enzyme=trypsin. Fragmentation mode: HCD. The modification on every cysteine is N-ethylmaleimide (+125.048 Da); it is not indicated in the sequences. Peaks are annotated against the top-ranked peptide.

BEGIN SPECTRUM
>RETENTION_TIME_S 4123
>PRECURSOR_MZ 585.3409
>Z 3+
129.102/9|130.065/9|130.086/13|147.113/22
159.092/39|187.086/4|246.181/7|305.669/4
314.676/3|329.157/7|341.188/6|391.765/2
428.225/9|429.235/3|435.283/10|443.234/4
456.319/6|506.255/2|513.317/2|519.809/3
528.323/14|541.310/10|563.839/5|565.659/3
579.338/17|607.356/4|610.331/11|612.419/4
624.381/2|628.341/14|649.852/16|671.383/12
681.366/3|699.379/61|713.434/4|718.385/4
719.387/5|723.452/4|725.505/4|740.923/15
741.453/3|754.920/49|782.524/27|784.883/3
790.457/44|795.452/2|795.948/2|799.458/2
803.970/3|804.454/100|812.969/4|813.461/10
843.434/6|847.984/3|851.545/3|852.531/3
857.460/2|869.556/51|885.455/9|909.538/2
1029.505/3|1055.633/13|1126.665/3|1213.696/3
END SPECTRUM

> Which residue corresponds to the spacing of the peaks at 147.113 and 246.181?
The separation is 99.068, consistent with valine (V) at residue mass 99.068.

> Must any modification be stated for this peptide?
The answer is no.

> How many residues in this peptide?
Residues: 16.

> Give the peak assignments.
147.113 is y1 | 246.181 is y2 | 456.319 is y4 | 612.419 is y5 | 725.505 is y6 | 782.524 is y7 | 391.765 is y7^2 | 869.556 is y8 | 435.283 is y8^2 | 1055.633 is y9 | 528.323 is y9^2 | 1126.665 is y10 | 563.839 is y10^2 | 1213.696 is y11 | 607.356 is y11^2 | 713.434 is y13^2 | 799.458 is y15^2 | 329.157 is b3 | 428.225 is b4 | 541.310 is b5 | 628.341 is b6 | 314.676 is b6^2 | 699.379 is b7 | 885.455 is b8 | 443.234 is b8^2 | 1029.505 is b10 | 649.852 is b12^2 | 754.920 is b14^2 | 804.454 is b15^2 | 129.102 is y1-H2O | 130.086 is y1-NH3 | 851.545 is y8-H2O | 852.531 is y8-NH3 | 519.809 is y9-NH3^2 | 790.457 is y15-H2O^2 | 610.331 is b6-H2O | 305.669 is b6-H2O^2 | 681.366 is b7-H2O | 341.188 is b7-H2O^2 | 506.255 is b10-H2O^2 | 795.452 is b15-H2O^2 | 795.948 is b15-NH3^2 | 513.317 is a5 | 671.383 is a7 | 857.460 is a8 | 579.338 is parent-H2O^3 | 159.092 is imm. W

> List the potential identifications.
RGDVLSAWSGLRPLVK (prob. 99%)

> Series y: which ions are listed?
y1, y2, y4, y5, y6, y7, y8, y9, y10, y11, y13 and y15.

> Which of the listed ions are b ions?
b3, b4, b5, b6, b7, b8, b10, b12, b14 and b15.